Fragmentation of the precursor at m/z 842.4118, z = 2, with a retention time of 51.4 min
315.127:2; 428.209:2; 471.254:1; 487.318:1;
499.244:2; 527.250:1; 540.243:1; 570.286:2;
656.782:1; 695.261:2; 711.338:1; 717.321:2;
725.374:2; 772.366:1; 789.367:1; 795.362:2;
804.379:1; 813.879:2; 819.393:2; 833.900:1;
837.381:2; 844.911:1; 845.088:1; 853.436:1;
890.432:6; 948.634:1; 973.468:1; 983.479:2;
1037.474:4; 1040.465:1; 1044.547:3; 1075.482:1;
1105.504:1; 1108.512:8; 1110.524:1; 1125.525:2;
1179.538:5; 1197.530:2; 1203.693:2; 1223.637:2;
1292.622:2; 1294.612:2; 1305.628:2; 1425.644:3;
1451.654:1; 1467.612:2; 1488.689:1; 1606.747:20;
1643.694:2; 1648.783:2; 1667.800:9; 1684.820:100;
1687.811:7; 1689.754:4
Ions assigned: 1197.530 b12, 833.900 precursor-NH3²⁺, 487.318 y4
Possible peptides:
- GHENTTGGQSLDNLIK 60%
- something else 40%

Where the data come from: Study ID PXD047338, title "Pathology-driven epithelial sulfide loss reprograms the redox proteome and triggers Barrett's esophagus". The biological source of the sample is Homo sapiens. Experimental condition: material: esophageal biopsy. Digestion protease: trypsin. Tandem mass spectra were obtained on timsTOF Pro 2.